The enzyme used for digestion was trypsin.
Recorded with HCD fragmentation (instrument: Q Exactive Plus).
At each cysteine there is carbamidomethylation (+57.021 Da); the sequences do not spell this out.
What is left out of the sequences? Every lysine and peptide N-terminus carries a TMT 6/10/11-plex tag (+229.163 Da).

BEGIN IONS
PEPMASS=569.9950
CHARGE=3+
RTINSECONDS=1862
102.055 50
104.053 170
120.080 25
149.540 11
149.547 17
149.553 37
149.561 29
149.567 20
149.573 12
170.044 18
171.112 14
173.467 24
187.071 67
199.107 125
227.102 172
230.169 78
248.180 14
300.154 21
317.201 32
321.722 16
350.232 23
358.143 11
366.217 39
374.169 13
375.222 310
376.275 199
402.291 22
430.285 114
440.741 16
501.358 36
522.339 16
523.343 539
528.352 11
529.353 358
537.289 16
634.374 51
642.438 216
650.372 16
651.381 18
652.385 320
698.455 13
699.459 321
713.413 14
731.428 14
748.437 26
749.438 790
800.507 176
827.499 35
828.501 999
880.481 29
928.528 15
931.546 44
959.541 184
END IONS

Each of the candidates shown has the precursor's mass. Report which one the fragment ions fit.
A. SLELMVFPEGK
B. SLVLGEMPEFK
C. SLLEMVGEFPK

SLVLGEMPEFK, option B.

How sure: 99%
Peak annotations: 102.055 is immonium E, 104.053 is immonium M, 120.080 is immonium F, 171.112 is LG internal, 187.071 is GE internal, 199.107 is PE-CO internal, 227.102 is PE internal, 230.169 is whole tag, 300.154 is LGE internal, 317.201 is b1, 358.143 is EMP internal, 366.217 is y4-H2O++, 374.169 is PEF internal, 375.222 is y4++, 376.275 is y1, 402.291 is a2, 430.285 is b2, 440.741 is y5++, 501.358 is a3, 523.343 is y2, 529.353 is b3, 634.374 is y3-H2O, 642.438 is b4, 652.385 is y3, 699.459 is b5, 731.428 is y4-H2O, 749.438 is y4, 800.507 is a6, 828.501 is b6, 880.481 is y5, 931.546 is a7, 959.541 is b7